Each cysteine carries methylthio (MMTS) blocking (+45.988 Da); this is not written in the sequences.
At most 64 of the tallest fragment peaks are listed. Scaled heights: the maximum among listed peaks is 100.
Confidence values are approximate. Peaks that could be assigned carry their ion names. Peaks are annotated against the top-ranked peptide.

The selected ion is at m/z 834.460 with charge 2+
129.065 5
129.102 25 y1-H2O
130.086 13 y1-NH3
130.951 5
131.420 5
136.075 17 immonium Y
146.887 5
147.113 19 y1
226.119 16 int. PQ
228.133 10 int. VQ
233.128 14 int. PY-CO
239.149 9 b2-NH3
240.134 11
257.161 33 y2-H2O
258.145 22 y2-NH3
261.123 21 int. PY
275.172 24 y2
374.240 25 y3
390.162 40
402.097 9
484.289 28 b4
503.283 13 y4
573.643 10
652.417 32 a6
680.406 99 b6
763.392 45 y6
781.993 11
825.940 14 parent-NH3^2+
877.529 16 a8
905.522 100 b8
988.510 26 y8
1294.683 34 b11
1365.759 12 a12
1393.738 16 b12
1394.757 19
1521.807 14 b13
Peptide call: RVEVPVPQPYEVQK
Estimated probability: 0.99
Mods: none; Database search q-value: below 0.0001; From protein: Titin-like (LOC103505019, A0A1S4E664); Stretches of unproven order: R1-V4, P5-V6, P7-Q8, P9-Y10

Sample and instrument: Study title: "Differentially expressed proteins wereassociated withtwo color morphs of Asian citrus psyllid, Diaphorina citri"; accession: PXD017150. Origin (species): Diaphorina citri. Digestion was done with trypsin. Run on Q Exactive.